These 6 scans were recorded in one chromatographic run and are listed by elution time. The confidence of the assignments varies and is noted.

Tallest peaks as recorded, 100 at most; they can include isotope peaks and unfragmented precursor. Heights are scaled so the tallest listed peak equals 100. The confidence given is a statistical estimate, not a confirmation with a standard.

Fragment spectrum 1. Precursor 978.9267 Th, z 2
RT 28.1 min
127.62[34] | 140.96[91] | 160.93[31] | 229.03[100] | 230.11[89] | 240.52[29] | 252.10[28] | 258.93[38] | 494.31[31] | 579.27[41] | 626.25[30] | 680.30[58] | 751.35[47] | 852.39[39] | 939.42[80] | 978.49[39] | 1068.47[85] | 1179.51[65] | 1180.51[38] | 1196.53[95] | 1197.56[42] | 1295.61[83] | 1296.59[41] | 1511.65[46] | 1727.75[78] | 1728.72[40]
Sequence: TQTDSEVQESTATSDETK
Confidence: 99%
Alternatives: n/a
Species: Homo sapiens
Peaks accounted for:
ion	m/z
b2+	230.11
y5+	579.27
y6+	680.30
y7+	751.35
y8+	852.39
y9+	939.42
y10+	1068.47
y11-NH3+	1179.51
y11-NH3+ 13C	1180.51
y11+	1196.53
y12+	1295.61
y14+	1511.65
y16+	1727.75

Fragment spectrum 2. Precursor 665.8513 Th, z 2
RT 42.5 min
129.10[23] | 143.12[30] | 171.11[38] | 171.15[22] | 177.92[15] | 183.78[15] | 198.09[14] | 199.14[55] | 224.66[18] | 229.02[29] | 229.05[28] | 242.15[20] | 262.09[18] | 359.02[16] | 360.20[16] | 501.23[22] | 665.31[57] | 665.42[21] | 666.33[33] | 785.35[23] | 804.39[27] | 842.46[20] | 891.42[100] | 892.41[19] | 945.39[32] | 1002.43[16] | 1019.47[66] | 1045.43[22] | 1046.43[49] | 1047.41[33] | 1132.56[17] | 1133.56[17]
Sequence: VVIQSSDEIANR
Confidence: 90%
Alternatives: n/a
Species: Homo sapiens
Peaks accounted for:
ion	m/z
a2+	171.15
b2+	199.14
internal IQ	242.15
y3+	360.20
y9-H2O++	501.23
y7+	804.39
y8+	891.42
y9+	1019.47
y10+	1132.56
y10+ 13C	1133.56

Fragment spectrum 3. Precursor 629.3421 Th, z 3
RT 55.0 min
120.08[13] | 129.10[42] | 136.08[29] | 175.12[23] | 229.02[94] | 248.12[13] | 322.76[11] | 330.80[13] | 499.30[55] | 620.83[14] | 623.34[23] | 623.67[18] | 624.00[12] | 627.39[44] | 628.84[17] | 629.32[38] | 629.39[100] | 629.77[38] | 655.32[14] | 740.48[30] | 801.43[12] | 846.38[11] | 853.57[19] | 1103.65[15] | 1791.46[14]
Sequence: QHSSTLESYLIKPVQR
Confidence: 90%
Alternatives: n/a
Species: Homo sapiens
Peaks accounted for:
ion	m/z
imm Y	136.08
y1+	175.12
b2-H2O+	248.12
y4+	499.30
precursor-H2O+++	623.34
precursor-NH3+++	623.67
precursor-NH3+++ 13C	624.00
y5+	627.39
y6+	740.48
y7+	853.57
y9+	1103.65

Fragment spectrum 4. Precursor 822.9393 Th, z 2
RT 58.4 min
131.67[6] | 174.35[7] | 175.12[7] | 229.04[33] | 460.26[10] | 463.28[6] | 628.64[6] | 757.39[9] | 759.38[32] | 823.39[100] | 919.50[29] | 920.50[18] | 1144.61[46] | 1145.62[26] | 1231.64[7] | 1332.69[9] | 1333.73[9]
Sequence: ALQTSPQPPEGPGLPR
Confidence: 90%
Alternatives: n/a
Species: Homo sapiens
Peaks accounted for:
ion	m/z
y1+	175.12
y9++	460.26
y9+	919.50
y9+ 13C	920.50
y11+	1144.61
y11+ 13C	1145.62
y12+	1231.64
y13+	1332.69

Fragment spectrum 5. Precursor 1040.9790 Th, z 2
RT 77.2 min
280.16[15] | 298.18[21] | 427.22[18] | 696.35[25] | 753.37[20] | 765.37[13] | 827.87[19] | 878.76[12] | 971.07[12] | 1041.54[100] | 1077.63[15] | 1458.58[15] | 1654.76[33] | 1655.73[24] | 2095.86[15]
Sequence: SPLEPVC[+57.0215]EDGPFGPPPEEK
Confidence: 60%
Alternatives: n/a
Peaks accounted for:
ion	m/z
b3-H2O+	280.16
b3+	298.18
b4+	427.22
y6+	696.35
y7+	753.37
y15++	827.87
y15+	1654.76

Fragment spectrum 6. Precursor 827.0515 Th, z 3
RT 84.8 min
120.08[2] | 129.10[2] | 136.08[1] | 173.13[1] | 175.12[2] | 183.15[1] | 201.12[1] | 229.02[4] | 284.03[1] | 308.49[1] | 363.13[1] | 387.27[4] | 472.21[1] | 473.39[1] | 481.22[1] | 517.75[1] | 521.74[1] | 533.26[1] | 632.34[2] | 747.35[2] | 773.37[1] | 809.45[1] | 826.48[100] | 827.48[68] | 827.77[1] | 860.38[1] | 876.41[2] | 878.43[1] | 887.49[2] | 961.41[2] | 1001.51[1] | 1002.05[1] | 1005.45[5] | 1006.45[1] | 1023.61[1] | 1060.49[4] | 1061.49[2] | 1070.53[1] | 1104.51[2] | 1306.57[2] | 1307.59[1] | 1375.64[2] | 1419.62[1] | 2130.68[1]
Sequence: ERVDDSTGTVISDVEEDAGELSR
Confidence: 90%
Alternatives: n/a
Species: Homo sapiens
Peaks accounted for:
ion	m/z
internal TV-CO	173.13
y1+	175.12
internal TV	201.12
b9-H2O++	472.21
b9++	481.22
b10-H2O++	521.74
y6+	632.34
y7+	747.35
b8+	860.38
y8+	876.41
b9+	961.41
y9+	1005.45
b10+	1060.49
b10+ 13C	1061.49
y10+	1104.51
y12+	1306.57
b13+	1375.64

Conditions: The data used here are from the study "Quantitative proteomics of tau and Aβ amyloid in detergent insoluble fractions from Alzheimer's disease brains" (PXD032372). Sample source (organism): Homo sapiens. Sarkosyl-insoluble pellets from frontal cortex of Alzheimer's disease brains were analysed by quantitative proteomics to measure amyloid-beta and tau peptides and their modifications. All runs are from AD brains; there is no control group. Sample details: material: frontal cortex; clinical group: Alzheimer's disease. The protease here was trypsin. MS2 spectra: HCD, acquired on Orbitrap Eclipse.